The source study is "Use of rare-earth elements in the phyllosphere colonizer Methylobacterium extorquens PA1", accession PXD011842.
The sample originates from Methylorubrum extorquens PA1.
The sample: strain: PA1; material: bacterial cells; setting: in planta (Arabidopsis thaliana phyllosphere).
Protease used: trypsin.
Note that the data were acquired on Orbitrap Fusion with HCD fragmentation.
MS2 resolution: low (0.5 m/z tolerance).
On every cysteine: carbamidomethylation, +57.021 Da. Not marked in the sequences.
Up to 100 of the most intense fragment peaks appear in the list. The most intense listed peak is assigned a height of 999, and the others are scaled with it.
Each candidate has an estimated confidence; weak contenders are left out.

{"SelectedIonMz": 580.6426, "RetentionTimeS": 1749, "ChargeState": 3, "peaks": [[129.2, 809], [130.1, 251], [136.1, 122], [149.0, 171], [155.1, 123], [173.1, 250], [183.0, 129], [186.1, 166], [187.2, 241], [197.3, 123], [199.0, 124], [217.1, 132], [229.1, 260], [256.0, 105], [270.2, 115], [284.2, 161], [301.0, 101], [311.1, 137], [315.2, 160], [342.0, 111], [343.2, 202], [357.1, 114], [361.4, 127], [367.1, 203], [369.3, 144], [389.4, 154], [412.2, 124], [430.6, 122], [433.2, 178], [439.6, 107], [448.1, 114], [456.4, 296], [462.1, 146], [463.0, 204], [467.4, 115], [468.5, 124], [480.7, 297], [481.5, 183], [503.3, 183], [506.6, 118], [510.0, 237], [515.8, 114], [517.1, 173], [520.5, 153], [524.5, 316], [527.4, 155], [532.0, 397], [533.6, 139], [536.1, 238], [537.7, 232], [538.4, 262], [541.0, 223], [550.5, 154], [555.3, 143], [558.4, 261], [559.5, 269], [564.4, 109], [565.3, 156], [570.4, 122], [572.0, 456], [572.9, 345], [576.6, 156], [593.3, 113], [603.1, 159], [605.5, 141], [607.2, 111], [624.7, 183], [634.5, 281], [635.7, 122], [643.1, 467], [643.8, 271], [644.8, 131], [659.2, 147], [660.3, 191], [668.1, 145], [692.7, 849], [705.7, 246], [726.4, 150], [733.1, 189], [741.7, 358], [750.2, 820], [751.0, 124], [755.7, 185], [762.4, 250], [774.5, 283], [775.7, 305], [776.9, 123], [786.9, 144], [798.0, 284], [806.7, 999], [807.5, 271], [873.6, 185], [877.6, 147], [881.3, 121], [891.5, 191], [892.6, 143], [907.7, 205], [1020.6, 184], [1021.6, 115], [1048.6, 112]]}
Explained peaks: {"y7+": 891.5, "y11++": 643.1, "y12++ +V": 692.7, "y13++ +D": 750.2, "y14++ +L": 806.7, "b4+": 357.1, "b8++": 361.4, "b13++": 668.1, "b15+++ +MK": 532.0, "b2+ or y1-H2O+": 129.2}
Peptide call: GALDVGAHKINEEMKK, near certain, 99%
Mods: none | Molecular formula: C74H126N22O24S | Matched intensity: 23% | Observed mass: 1738.906 Da | Order taken from the database: G1-A2, G6-H8, I10-E13, M14-K15